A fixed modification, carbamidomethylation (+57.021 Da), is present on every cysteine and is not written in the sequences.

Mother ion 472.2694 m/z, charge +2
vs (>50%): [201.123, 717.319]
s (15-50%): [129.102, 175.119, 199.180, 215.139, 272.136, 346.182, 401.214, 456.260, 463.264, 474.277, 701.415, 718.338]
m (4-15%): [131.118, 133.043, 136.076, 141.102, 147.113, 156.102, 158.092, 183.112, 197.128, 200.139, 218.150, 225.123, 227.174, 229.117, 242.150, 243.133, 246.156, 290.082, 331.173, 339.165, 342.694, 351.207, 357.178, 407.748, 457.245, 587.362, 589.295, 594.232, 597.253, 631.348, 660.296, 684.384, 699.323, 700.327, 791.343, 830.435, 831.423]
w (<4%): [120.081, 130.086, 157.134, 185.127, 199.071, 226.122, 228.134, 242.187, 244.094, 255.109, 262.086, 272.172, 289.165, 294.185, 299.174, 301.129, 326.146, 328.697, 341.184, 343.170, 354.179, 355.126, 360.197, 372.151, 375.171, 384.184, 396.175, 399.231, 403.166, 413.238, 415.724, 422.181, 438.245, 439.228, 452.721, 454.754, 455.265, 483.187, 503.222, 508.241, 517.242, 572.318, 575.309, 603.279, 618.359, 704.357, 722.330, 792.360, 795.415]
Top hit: ELNLKGNR (prob. 0.99)
Mods: none
Calculated monoisotopic mass: 942.5247 Da
Explained intensity: 30%
Bonds covered: 7 of 7
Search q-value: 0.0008
Precursor neutral mass: 942.524 Da
Order not shown by the fragments: none
Ions assigned: 158.09 is y(1)-NH3, 175.12 is y(1), 215.14 is a(2), 225.12 is b(2)-H2O, 243.13 is b(2), 272.14 is y(2)-NH3, 289.17 is y(2), 294.19 is y(5)^2+, 339.17 is b(3)-H2O, 342.69 is y(6)-NH3^2+, 346.18 is y(3), 351.21 is y(6)^2+, 357.18 is b(3), 399.23 is y(7)-NH3^2+, 407.75 is y(7)^2+, 457.25 is y(4)-NH3, 463.26 is parent-H2O^2+, 474.28 is y(4), 587.36 is y(5), 684.38 is y(6)-NH3, 701.42 is y(6)

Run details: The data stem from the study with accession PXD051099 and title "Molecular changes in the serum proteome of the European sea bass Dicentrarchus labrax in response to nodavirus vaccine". This sample is of Dicentrarchus labrax origin. Experimental condition: material: blood serum. The digesting enzyme was trypsin. Spectra from Orbitrap Exploris 480.